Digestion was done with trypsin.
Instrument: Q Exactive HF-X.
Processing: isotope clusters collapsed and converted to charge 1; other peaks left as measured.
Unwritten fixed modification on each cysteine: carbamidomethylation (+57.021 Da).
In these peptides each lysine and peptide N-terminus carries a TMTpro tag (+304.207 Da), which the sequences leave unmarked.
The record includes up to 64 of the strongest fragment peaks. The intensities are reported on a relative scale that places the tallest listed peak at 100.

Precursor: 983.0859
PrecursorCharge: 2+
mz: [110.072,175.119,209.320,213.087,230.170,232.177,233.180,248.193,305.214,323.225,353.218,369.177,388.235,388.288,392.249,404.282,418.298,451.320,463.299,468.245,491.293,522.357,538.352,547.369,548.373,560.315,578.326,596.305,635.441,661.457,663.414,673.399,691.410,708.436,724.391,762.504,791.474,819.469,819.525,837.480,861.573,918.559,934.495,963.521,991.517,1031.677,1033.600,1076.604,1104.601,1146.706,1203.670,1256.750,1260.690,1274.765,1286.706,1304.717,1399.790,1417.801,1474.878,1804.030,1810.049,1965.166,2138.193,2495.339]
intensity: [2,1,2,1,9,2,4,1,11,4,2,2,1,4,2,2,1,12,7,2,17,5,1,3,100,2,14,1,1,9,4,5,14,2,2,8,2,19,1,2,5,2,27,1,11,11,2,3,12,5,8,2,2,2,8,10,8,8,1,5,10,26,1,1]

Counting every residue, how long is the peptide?
12 residues in total.

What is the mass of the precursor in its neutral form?
Using (m/z − 1.00728) × 2, the mass is 1964.157 Da.

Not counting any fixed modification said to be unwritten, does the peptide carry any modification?
Yes, specifically deamidation on N5.

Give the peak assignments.
451.320 y1 +K, 548.373 y2 +P, 661.457 y3 +I, 762.504 y4 +T, 861.573 y5 +V, 1031.677 y7 +GI, 1146.706 y8 +N[Deamidated], 1274.765 y9 +Q, 1474.878 y11 +SI, 491.293 b1 +W, 578.326 b2 +S, 691.410 b3 +I, 819.469 b4 +Q, 934.495 b5 +N[Deamidated], 991.517 b6 +G, 1104.601 b7 +I, 1203.670 b8 +V, 1304.717 b9 +T, 1417.801 b10 +I, 1256.750 y9-H2O, 560.315 b2-H2O, 673.399 b3-H2O, 1286.706 b9-H2O, 1399.790 b10-H2O, 463.299 a1, 663.414 a3, 791.474 a4, 963.521 a6, 1076.604 a7, 1965.166 precursor, 305.214 tag ion

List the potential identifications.
WSIQN[Deamidated]GIVTIPK 99%

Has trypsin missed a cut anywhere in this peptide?
Zero missed sites.

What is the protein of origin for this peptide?
Uncharacterized oxidoreductase ZK1290.5-like isoform X1 (LOC103049047, A0A9F3QSR9), residues 246 to 257.

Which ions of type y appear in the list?
y1, y2, y3, y4, y5, y7, y8, y9 and y11.

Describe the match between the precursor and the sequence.
The error is -1.0 ppm relative to the theoretical m/z of 983.0869.